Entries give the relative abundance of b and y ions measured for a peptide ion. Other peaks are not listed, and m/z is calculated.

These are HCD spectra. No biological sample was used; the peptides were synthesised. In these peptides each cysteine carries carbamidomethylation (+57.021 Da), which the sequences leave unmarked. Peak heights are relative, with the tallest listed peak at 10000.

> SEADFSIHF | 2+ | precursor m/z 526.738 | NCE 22
166.0863  300 "y1" / 217.0819  8398 "b2" / 288.1190  1400 "b3" / 303.1452  1200 "y2" / 403.1460  900 "b4"
416.2292  400 "y3" / 418.7005  200 "y7 2+" / 444.1983  200 "b8 2+" / 483.2218  200 "y8 2+" / 503.2613  1600 "y4"
550.2144  300 "b5" / 650.3297  1899 "y5" / 765.3566  2700 "y6" / 836.3937  10000 "y7" / 887.3893  100 "b8"
965.4363  100 "y8"

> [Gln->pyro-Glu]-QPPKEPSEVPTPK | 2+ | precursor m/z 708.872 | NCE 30
147.1128  500 "y1" / 209.0921  1600 "b2" / 244.1656  7002 "y2" / 306.1448  300 "b3" / 345.2133  500 "y3"
434.2398  300 "b4" / 442.2660  3201 "y4" / 541.3344  1100 "y5" / 556.3033  200 "y10 2+" / 563.2824  6802 "b5"
604.8297  2300 "y11 2+" / 660.3351  200 "b6" / 670.3770  200 "y6" / 747.3672  200 "b7" / 757.4091  300 "y7"
854.4618  10000 "y8" / 876.4098  900 "b8" / 975.4782  2100 "b9" / 983.5044  1600 "y9" / 1111.5994  300 "y10"
1173.5786  1600 "b11" / 1208.6521  700 "y11"

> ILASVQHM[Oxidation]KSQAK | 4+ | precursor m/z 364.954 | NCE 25
147.1128  500 "y1" / 218.1499  400 "y2" / 227.1754  900 "b2" / 354.6891  400 "y6 2+" / 358.1905  500 "y9 3+"
387.2011  1300 "y10 3+" / 410.8802  2600 "y11 3+" / 423.2185  1400 "y7 2+" / 433.2405  600 "y4" / 448.5749  600 "y12 3+"
487.2478  1400 "y8 2+" / 536.7820  3101 "y9 2+" / 561.3355  400 "y5" / 580.2980  10000 "y10 2+" / 615.8166  4600 "y11 2+"
708.3709  400 "y6" / 845.4298  600 "y7" / 973.4884  100 "y8"

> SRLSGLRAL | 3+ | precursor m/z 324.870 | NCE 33
132.1019  2361 "y1" / 244.1404  10000 "b2" / 357.2245  3193 "b3" / 359.2401  9443 "y3" / 385.7352  2500 "b7 2+"
472.3242  4028 "y4" / 501.2780  3750 "b5" / 529.3456  9585 "y5" / 614.3621  695 "b6" / 616.3777  2222 "y6"

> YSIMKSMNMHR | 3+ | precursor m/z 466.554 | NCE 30
175.1190  2000 "y1" / 251.1026  1700 "b2" / 312.1779  1400 "y2" / 388.1705  400 "y6 2+" / 443.2184  1400 "y3"
452.2180  4600 "y7 2+" / 517.7383  5698 "y8 2+" / 557.2613  1801 "y4" / 574.2803  2600 "y9 2+" / 617.7963  6499 "y10 2+"
688.3018  2300 "y5" / 775.3338  10000 "y6" / 903.4288  4299 "y7" / 1034.4692  2400 "y8"

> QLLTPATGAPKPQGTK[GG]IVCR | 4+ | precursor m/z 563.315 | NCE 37
175.1190  1400 "y1" / 242.1499  1801 "b2" / 335.1496  2000 "y2" / 355.2340  1200 "b3" / 395.2236  600 "y5 2+"
434.2180  5000 "y3" / 445.7475  400 "y6 2+" / 456.2816  1700 "b4" / 466.5942  300 "y11 3+" / 538.2875  200 "y8 2+"
547.3021  5200 "y4" / 586.8138  10000 "y9 2+" / 598.9930  1000 "y16 3+" / 624.3715  600 "b6" / 650.8613  1600 "y10 2+"
699.3878  6899 "y11 2+" / 734.9063  1801 "y12 2+" / 763.4170  3999 "y13 2+" / 782.4407  300 "b8" / 789.4399  1400 "y5"
813.9409  6099 "y14 2+" / 849.4594  4199 "y15 2+" / 890.4877  700 "y6" / 897.9858  1200 "y16 2+" / 947.5091  3000 "y7"
948.5096  1300 "y17 2+" / 1075.5677  900 "y8" / 1172.6205  9702 "y9" / 1300.7155  400 "y10" / 1397.7682  700 "y11"

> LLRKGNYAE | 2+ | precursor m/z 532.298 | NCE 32
148.0604  4204 "y1" / 219.0975  3767 "y2" / 341.7216  1594 "b6 2+" / 382.1609  724 "y3" / 383.2765  10000 "b3"
423.2532  3479 "b7 2+" / 458.7718  6665 "b8 2+" / 511.3715  5654 "b4" / 568.3929  1740 "b5" / 681.3203  870 "y6"
682.4359  6230 "b6" / 845.4992  2319 "b7" / 916.5363  1740 "b8"

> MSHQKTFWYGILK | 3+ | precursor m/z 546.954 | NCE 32
147.1128  8228 "y1" / 187.1441  323 "y3 2+" / 219.0798  1451 "b2" / 260.1969  6611 "y2" / 297.1865  484 "y5 2+"
356.1387  1451 "b3" / 357.1736  968 "b6 2+" / 373.2809  806 "y3" / 390.2262  323 "y6 2+" / 430.3024  6289 "y4"
430.7078  806 "b7 2+" / 463.7604  323 "y7 2+" / 484.1973  2097 "b4" / 523.7474  1129 "b8 2+" / 578.3317  484 "y9 2+"
593.3657  10000 "y5" / 605.2791  484 "b9 2+" / 612.2922  1290 "b5" / 633.7899  1613 "b10 2+" / 642.3610  968 "y10 2+"
690.3319  1129 "b11 2+" / 710.8904  3708 "y11 2+" / 754.4064  3872 "y12 2+" / 779.4450  6772 "y6" / 860.4083  645 "b7"
926.5134  2581 "y7" / 1027.5612  1774 "y8" / 1046.4877  484 "b8" / 1155.6561  645 "y9" / 1266.5724  645 "b10"
1283.7147  645 "y10"

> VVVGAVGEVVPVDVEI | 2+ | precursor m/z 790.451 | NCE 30
132.1019  879 "y1" / 199.1441  2087 "b2" / 261.1445  2527 "y2" / 298.2125  659 "b3" / 355.2340  439 "b4"
360.2129  439 "y3" / 426.2711  5493 "b5" / 475.2399  330 "y4" / 525.3395  3735 "b6" / 582.3610  769 "b7"
671.3610  5273 "y6" / 711.4036  8350 "b8" / 770.4294  769 "y7" / 810.4720  10000 "b9" / 909.5404  6704 "b10"
1006.5931  220 "b11" / 1105.6616  220 "b12" / 1220.6885  879 "b13" / 1319.7570  220 "b14"

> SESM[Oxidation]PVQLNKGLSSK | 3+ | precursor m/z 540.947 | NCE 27
147.1128  200 "y1" / 217.0819  3000 "b2" / 304.1139  600 "b3" / 423.7558  200 "y8 2+" / 451.1493  300 "b4"
487.7851  500 "y9 2+" / 491.2824  400 "y5" / 537.3193  200 "y10 2+" / 585.8457  10000 "y11 2+" / 619.3774  200 "y6"
659.3634  1400 "y12 2+" / 702.8794  8599 "y13 2+" / 733.4203  300 "y7" / 767.4007  300 "y14 2+" / 846.5043  300 "y8"
974.5629  400 "y9" / 1170.6841  700 "y11"

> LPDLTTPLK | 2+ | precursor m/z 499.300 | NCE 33
147.1128  1200 "y1" / 211.1441  600 "b2" / 260.1969  200 "y2" / 326.1711  900 "b3" / 357.2496  1899 "y3"
442.7580  10000 "y8 2+" / 458.2973  600 "y4" / 559.3450  1100 "y5" / 641.3505  200 "b6" / 672.4291  1300 "y6"
738.4033  100 "b7" / 787.4560  3799 "y7" / 884.5088  2800 "y8"

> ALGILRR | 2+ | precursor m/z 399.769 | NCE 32
175.1190  10000 "y1" / 185.1284  4243 "b2" / 242.1499  3030 "b3" / 279.1977  909 "y4 2+" / 307.7085  3635 "y5 2+"
331.2201  606 "y2" / 355.2340  909 "b4" / 364.2505  7271 "y6 2+" / 444.3041  2122 "y3" / 468.3181  152 "b5"
557.3882  606 "y4" / 614.4097  6816 "y5" / 624.4191  1970 "b6" / 727.4937  454 "y6"